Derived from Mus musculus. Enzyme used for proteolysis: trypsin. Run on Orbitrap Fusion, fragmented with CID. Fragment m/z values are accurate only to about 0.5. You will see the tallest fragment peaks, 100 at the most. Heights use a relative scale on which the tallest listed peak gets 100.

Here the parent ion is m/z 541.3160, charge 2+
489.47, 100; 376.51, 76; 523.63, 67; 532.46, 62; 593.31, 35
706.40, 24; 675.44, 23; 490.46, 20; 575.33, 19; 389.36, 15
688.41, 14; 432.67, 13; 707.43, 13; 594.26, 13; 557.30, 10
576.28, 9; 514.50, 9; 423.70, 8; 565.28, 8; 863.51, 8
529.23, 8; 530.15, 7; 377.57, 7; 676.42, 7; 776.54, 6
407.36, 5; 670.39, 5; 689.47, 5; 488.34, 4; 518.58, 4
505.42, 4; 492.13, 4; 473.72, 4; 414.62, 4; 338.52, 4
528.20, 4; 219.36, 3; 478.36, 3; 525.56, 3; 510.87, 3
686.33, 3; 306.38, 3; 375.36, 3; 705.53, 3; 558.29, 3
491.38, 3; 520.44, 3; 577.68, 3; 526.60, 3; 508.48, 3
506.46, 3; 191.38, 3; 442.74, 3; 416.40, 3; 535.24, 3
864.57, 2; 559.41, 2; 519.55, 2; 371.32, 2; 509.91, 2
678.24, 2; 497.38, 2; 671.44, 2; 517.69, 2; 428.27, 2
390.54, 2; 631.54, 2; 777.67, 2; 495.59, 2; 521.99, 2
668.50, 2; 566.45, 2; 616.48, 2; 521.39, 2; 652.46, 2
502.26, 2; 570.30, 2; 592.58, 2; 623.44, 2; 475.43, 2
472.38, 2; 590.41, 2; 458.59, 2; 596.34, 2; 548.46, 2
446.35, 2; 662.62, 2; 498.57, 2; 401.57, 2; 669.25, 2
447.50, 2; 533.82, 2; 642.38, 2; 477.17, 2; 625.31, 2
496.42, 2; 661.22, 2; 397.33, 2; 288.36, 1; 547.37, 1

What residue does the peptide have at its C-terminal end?
Lysine, K.

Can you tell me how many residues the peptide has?
The peptide has 7 residues.

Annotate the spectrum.
376.51  y1
489.47  y2
675.44  y3
776.54  y4
863.51  y5
432.67  y5 2+
407.36  b4
593.31  b5
706.40  b6
575.33  b5-H2O
688.41  b6-H2O
532.46  parent-H2O 2+
377.57  y1 isotope
490.46  y2 isotope
576.28  b5-H2O isotope
594.26  b5 isotope
676.42  y3 isotope
689.47  b6-H2O isotope
707.43  b6 isotope
777.67  y4 isotope
864.57  y5 isotope

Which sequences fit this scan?
AFSTWLK(tmt)
Probability correct: 0.99

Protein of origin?
Moesin (Msn, P26041), residues 54 to 60.

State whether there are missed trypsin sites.
The peptide contains none.